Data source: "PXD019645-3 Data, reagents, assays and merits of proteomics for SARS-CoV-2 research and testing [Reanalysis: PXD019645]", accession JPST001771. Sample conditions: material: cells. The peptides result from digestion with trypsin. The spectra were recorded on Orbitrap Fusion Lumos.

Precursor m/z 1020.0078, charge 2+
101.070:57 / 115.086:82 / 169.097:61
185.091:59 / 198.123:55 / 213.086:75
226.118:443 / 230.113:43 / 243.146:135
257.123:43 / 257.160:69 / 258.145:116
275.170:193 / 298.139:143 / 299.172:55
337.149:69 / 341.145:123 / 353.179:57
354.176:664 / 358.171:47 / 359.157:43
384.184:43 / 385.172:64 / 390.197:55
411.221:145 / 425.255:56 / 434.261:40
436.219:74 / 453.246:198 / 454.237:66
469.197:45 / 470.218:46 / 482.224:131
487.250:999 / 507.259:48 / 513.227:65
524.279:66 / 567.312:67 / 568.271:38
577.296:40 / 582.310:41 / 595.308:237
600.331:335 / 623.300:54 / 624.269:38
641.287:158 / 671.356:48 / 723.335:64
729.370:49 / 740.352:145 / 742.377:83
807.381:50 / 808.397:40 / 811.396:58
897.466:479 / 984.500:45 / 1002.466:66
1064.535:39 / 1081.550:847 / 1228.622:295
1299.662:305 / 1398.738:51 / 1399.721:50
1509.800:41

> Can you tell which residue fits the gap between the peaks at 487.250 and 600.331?
The gap equals 113.081 and corresponds to leucine or isoleucine (L/I), which has a residue mass of 113.084.

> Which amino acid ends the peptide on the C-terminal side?
It is lysine (K).

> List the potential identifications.
ATDPQQVAFPSPAELPDQK
Probability correct: 99%

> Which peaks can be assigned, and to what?
ion	m/z
y4	487.250
y10	1081.550
int PQQ	354.176
y8	897.466
int PQ	226.118
y5	600.331
y12	1299.662
y11	1228.622
int PSPAEL	595.308
int PQQV	453.246
y2	275.170
b6	641.287
int PAEL	411.221
b7	740.352
int PAE	298.139
int PSPAE	482.224
int DPQ	341.145
y2-NH3	258.145
int DP	213.086
y2-H2O	257.160
int PQQVA	524.279
b5	513.227
b4	385.172
b7-NH3	723.335
int PA	169.097
int PS	185.091
b8	811.396
int PSPA	353.179
Q immonium	101.070
int PQ-CO	198.123
y3	390.197
int QVA	299.172
int PAELPD	623.300
y13	1398.738
y6	729.370
y4-NH3	470.218
y9	984.500
int QQ	257.123
y10-NH3	1064.535
b6-NH3	624.269